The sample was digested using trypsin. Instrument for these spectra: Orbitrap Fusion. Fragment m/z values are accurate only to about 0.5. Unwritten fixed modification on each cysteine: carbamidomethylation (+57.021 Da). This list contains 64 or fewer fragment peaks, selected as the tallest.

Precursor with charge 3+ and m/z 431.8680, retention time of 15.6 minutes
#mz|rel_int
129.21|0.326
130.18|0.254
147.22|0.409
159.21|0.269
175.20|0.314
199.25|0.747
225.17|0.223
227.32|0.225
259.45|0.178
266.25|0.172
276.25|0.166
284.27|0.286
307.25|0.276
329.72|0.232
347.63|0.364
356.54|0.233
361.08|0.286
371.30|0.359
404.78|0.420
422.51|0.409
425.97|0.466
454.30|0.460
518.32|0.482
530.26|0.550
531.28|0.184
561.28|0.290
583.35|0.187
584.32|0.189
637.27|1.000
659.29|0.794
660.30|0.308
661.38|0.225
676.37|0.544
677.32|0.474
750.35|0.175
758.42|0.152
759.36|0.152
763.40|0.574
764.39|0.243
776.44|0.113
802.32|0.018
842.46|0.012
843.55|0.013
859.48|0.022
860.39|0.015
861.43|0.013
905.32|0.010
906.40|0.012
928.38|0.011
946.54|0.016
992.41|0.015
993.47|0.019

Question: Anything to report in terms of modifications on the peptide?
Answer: Yes, the following: oxidation on M7.

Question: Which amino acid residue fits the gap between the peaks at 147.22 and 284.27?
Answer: Delta = 137.05; match: histidine (H) (residue mass 137.06).

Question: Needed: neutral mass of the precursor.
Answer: Neutral mass = 3 × (m/z − 1.00728) = 1292.582 Da.

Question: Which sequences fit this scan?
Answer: EFRDEVM[Oxidation]SHK (99%)

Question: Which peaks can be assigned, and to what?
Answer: {"y1-H2O+": 129.21, "y1+": 147.22, "y2-H2O+": 266.25, "y2+": 284.27, "y3+": 371.30, "parent-H2O+++": 425.97, "y4+": 518.32, "b6-H2O+": 758.42, "b6-NH3+": 759.36, "b6+": 776.44, "y7+": 861.43}

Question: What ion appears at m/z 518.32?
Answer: Identity of m/z 518.32: y4+ - the last 4 residues (MSHK), charge 1+.

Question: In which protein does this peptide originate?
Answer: Phospholipase A1-IIdelta (At2g42690, Q9SJI7), residues 276 to 285 (shared; other genes: 1).